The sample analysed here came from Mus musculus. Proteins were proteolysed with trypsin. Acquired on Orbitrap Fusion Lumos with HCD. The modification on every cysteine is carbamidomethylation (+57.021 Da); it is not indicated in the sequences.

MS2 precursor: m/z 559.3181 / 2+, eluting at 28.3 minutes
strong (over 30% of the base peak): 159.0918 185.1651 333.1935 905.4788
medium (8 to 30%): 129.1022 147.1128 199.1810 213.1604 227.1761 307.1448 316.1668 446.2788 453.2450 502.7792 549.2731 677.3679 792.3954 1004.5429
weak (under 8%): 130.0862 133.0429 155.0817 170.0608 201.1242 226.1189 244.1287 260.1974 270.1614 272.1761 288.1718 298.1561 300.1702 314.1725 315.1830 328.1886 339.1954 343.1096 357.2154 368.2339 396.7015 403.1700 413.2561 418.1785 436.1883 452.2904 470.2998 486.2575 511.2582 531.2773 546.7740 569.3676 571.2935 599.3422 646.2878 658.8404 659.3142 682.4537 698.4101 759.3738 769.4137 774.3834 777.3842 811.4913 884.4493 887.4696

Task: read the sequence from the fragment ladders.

Since the precursor at m/z 559.3181 has charge 2+, its neutral mass is 1116.622 Da.

y ions, from the C-terminus, starting at water plus a proton (19.018):
y1 147.1128: +128.0950 = K
y2 307.1448: +160.0320 = C(+57.02)
y3 436.1883: +129.0435 = E
y4 549.2731: +113.0848 = L/I
y5 677.3679: +128.0948 = K
y6 792.3954: +115.0275 = D
y7 905.4788: +113.0834 = L/I
y8 1004.5429: +99.0641 = V
Difference between MH+ and the last y ion: 113.09 = L/I

In the b series, reading runs from the N-terminus and begins at a proton (1.007):
b2 213.1604: +212.1531 = possibly L/I + V
b(n) 569.3676: +356.2072 = an unread stretch
b(n) 682.4537: +113.0861 = L/I
b(n) 811.4913: +129.0376 = E
Remainder from the last b ion to MH+ minus water: 288.13 = possibly C(+57.02) + K

The peptide assignment is IVLDKLECK, for which the calculated mass is 1116.621 Da. Note that the steps do not separate L from I.

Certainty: very high, 99%
Peak identities: 129.1022 (y1-H2O); 130.0862 (y1-NH3); 133.0429 (immonium C(cam)); 147.1128 (y1); 185.1651 (a2); 213.1604 (b2); 244.1287 (internal DK); 307.1448 (y2); 328.1886 (internal VLD); 357.2154 (internal LDK); 396.7015 (y6²⁺); 418.1785 (y3-H2O); 436.1883 (y3); 453.2450 (y7²⁺); 470.2998 (internal LDKL); 486.2575 (internal DKLE); 502.7792 (y8²⁺); 549.2731 (y4); 569.3676 (b5); 677.3679 (y5); 682.4537 (b6); 774.3834 (y6-H2O); 792.3954 (y6); 811.4913 (b7); 887.4696 (y7-H2O); 905.4788 (y7); 1004.5429 (y8)